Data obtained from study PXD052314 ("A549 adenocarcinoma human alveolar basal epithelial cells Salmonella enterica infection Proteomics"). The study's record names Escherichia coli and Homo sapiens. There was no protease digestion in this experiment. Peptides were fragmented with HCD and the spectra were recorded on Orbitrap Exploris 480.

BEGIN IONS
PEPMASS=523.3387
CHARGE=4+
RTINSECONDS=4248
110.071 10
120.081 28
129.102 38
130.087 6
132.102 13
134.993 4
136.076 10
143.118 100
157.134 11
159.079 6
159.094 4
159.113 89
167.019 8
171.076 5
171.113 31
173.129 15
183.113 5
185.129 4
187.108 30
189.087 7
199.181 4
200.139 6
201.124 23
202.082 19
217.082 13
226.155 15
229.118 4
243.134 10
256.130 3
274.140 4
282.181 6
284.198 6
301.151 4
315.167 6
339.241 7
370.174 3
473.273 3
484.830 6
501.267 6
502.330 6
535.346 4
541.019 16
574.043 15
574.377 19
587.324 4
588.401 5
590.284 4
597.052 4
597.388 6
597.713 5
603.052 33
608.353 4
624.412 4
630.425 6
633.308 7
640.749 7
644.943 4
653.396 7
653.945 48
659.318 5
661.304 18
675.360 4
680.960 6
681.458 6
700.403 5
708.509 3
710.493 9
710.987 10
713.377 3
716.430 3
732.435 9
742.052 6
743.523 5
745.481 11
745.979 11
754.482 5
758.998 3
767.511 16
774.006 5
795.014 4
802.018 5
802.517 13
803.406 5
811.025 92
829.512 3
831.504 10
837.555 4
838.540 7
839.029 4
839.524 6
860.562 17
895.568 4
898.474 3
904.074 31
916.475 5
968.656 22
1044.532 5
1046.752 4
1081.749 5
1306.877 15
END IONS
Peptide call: GLISVSNLPKLPKLKKLEL
Confidence: 99%
Mods: none; Bonds covered: 12 of 18; Neutral mass: 2089.326 Da
Peak identities: {"y1": 132.102, "a2": 143.118, "internal SV-CO": 159.113, "b2": 171.113, "internal IS-CO": 173.129, "internal IS-H2O": 183.113, "internal SV": 187.108, "internal IS": 201.124, "internal SN": 202.082, "internal PK": 226.155, "y2-H2O": 243.134, "internal SVS-H2O": 256.130, "internal SVS": 274.140, "b3": 284.198, "internal VSN": 301.151, "internal SNL": 315.167, "internal LPK": 339.241, "y8 2+": 484.830, "y4": 502.330, "y14 3+": 541.019, "y15 3+": 574.043, "y15 3+ isotope": 574.377, "y16 3+": 603.052, "y5": 630.425, "y17 3+": 640.749, "y11-H2O 2+": 644.943, "y11 2+": 653.945, "y12 2+": 710.493, "y13-NH3 2+": 758.998, "y13 2+": 767.511, "b15 2+": 795.014, "y14-H2O 2+": 802.018, "y14-NH3 2+": 802.517, "y14 2+": 811.025, "y15 2+": 860.562, "y16-NH3 2+": 895.568, "y16 2+": 904.074, "y8": 968.656, "y9": 1081.749, "y11": 1306.877}